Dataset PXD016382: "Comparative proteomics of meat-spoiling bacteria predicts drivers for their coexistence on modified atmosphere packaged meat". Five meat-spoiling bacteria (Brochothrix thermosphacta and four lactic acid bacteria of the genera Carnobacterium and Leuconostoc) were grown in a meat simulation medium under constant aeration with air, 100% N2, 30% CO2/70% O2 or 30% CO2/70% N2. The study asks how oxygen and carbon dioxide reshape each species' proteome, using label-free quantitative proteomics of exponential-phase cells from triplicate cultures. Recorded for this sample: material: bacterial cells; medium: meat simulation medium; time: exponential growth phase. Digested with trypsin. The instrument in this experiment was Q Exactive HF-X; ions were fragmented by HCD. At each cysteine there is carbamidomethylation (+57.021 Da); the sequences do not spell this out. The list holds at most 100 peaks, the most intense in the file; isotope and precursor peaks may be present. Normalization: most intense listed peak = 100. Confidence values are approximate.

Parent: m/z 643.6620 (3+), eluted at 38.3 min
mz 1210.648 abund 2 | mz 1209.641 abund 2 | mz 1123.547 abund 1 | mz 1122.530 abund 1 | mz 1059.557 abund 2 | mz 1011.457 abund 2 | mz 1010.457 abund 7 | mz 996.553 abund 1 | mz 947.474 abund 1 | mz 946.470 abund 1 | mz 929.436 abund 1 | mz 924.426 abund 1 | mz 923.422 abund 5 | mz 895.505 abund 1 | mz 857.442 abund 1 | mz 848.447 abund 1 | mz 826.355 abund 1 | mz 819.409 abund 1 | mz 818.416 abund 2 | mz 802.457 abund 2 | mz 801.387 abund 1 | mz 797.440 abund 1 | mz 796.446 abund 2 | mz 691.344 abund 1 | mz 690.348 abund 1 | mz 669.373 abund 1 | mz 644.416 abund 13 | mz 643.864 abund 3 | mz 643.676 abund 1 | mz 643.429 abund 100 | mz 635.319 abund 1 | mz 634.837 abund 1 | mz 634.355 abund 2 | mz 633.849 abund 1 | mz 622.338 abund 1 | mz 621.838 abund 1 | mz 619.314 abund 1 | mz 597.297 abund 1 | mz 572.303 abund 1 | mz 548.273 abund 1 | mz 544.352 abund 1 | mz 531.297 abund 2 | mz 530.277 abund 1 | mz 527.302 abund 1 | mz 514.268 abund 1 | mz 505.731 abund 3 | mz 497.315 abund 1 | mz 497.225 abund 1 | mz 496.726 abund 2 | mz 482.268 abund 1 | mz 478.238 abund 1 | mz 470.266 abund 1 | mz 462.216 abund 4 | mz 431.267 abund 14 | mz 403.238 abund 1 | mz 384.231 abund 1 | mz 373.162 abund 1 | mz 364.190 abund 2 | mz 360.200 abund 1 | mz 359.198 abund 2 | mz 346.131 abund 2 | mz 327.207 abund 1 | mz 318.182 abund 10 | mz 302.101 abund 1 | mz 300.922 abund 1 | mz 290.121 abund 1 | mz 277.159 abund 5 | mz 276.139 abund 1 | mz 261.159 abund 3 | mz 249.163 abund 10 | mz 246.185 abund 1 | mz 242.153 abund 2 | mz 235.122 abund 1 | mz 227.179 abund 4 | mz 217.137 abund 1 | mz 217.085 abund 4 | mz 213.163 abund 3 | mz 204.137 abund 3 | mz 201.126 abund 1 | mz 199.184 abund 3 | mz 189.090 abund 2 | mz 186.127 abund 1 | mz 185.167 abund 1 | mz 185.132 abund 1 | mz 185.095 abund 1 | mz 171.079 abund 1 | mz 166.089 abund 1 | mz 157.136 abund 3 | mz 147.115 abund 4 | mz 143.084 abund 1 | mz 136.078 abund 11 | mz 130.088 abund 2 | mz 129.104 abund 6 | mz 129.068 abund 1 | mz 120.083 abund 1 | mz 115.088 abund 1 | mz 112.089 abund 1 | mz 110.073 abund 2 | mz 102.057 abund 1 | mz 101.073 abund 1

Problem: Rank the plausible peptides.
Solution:
#1 TDEVM[Oxidation]KPFYGTIQAQGK | 0.99

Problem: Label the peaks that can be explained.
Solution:
* 147.115 = y1
* 204.137 = y2
* 403.238 = y4
* 531.297 = y5
* 802.457 = y8
* 1209.641 = y11
* 669.373 = y12^2
* 217.085 = b2
* 346.131 = b3
* 129.104 = y1-18
* 130.088 = y1-17
* 186.127 = y2-18
* 514.268 = y5-17
* 848.447 = y15-17^2
* 189.090 = a2
* 101.073 = imm. Q
* 102.057 = imm. E
* 120.083 = imm. F
* 136.078 = imm. Y
* 1210.648 = y11 iso1
Looks chimeric with: YLSPNDDFSTK (2+), giving b2 277.159, b3 364.190, y4 482.268, y5 597.297, y8 923.422, y9 1010.457, y10 1123.547